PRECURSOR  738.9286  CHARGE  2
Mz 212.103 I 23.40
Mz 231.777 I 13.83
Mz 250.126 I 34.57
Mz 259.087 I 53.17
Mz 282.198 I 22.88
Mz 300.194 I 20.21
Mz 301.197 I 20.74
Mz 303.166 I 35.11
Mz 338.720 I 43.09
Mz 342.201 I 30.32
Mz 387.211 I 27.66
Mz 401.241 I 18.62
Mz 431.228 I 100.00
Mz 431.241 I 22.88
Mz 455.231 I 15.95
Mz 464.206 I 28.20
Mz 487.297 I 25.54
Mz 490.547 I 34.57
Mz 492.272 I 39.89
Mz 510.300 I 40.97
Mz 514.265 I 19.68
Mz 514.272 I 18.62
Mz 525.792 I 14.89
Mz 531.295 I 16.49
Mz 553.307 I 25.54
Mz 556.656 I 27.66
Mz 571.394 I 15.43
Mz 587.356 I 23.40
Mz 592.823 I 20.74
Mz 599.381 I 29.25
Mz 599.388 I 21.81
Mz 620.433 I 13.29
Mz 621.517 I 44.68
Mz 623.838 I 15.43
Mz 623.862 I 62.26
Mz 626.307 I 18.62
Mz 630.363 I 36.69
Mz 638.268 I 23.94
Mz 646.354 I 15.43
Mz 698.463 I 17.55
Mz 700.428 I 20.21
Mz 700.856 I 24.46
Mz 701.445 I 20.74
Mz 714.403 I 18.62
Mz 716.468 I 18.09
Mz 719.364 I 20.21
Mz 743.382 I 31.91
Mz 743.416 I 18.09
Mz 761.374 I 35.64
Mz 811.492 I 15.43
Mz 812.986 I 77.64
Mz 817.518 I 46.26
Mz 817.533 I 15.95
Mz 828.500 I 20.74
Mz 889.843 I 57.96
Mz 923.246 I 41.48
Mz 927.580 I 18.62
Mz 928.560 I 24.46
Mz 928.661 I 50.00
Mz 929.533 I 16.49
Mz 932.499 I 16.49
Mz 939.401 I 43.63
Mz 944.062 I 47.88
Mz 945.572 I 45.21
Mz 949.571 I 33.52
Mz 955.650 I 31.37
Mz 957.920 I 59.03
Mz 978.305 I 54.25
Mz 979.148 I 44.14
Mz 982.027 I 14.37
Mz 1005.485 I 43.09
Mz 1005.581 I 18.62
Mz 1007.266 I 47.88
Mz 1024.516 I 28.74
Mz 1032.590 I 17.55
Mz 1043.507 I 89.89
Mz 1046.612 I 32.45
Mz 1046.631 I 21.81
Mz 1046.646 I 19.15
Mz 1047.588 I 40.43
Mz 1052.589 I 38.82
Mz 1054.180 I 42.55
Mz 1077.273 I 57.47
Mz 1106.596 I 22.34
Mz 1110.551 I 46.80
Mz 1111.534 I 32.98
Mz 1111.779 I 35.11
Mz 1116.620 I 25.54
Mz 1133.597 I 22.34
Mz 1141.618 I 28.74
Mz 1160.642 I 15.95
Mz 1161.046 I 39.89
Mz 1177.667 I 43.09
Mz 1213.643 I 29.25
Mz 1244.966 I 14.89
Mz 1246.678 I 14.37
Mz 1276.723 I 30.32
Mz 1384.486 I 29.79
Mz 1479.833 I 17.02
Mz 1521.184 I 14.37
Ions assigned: 716.468 (y6), 817.518 (y7), 945.572 (y8), 1046.631 (y9), 1177.667 (y10), 1276.723 (y11), 300.194 (b3), 431.228 (b4), 761.374 (b7), 1133.597 (b10), 1246.678 (b11), 623.838 (b11^2+), 927.580 (y8-18), 928.560 (y8-17), 1160.642 (y10-17), 630.363 (y11-17^2+), 514.272 (b5-18), 743.382 (b7-18)
Top candidate: SIVMTQTPKFLLV
Chance of being right: 99%
PTMs: none; Formula: C69H117N15O18S; Precursor mass error: +0.3 ppm; Share of listed intensity explained: 18%; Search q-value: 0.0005; Organism: Mus musculus; Precursor neutral mass: 1475.843 Da

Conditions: The specimen is from Mus musculus. The study builds a DIA-MS peptidomics workflow for mouse plasma, using organ-derived peptides to make empirical spectral libraries. Peptide extracts from plasma and eleven organs were acquired by DDA and DIA, used to build libraries, and then applied to plasma DIA data. Endogenous peptide extraction from mouse plasma (6 µL equivalent) and organs (400 µg equivalent); timsTOF HT LC-MS with DDA and DIA acquisition; some liver DDA runs compare precursor charge ranges 1-5 and 2-5. Protease digestion: not performed. Measured on timsTOF HT.